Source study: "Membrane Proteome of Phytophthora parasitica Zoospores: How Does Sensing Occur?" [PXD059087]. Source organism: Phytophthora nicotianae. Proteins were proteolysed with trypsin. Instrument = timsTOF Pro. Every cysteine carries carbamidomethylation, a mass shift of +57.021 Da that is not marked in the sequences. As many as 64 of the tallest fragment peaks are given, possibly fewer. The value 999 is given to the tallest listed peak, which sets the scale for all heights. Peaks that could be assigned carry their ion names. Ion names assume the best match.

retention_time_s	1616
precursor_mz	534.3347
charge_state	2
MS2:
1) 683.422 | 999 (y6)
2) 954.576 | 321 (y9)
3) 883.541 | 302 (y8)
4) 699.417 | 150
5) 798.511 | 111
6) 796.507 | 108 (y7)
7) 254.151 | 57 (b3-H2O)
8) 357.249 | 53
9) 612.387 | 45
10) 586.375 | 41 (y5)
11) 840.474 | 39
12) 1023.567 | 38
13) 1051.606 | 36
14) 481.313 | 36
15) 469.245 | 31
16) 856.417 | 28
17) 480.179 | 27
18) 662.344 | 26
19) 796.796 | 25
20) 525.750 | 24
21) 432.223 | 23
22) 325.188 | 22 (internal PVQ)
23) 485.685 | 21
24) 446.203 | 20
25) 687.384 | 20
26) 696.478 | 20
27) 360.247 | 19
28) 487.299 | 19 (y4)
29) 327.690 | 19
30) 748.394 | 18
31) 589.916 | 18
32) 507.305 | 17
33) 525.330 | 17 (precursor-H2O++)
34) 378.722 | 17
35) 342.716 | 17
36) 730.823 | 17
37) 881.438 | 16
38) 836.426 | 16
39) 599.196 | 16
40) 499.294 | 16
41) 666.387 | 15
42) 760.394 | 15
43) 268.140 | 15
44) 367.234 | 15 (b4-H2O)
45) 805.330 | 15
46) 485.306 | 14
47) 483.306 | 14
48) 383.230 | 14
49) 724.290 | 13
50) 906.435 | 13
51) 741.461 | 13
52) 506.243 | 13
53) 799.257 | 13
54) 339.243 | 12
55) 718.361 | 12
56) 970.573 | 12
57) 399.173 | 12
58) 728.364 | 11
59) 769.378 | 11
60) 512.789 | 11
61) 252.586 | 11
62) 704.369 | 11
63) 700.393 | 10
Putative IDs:
- IASLPVQIAR 99%
Elemental formula: C48H86N14O13; Calculated monoisotopic mass: 1066.6499 Da; Mass error: +4.6 ppm; Intensity explained: 60%; Bond coverage: 6 of 9; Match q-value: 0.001